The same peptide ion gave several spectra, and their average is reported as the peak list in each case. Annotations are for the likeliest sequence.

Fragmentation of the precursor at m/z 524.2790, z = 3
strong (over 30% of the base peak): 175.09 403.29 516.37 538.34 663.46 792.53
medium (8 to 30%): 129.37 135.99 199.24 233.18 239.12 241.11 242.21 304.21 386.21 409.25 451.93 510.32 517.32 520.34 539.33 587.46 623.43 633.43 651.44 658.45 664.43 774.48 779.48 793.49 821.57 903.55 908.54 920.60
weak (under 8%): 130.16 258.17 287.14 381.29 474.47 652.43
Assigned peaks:
175.09	y1
304.21	y2
403.29	y3
516.37	y4
663.46	y5
792.53	y6
920.60	y7
239.12	b2
409.25	b4
538.34	b5
651.44	b6
779.48	b7
908.54	b8
287.14	y2-NH3
386.21	y3-NH3
774.48	y6-H2O
903.55	y7-NH3
451.93	y7-H2O^2+
520.34	b5-H2O
633.43	b6-H2O
510.32	a5
539.33	b5 isotope
652.43	b6 isotope
664.43	y5 isotope
793.49	y6 isotope
Candidate sequences:
#1 HTGIEIQEFIVER, very high
Modifications: none
Calculated mass: 1569.8151 Da
Bonds covered: 10 of 12

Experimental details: Species of origin: Zea mays. The technique used to fragment the peptides was HCD. Fragment m/z values are accurate only to about 0.5.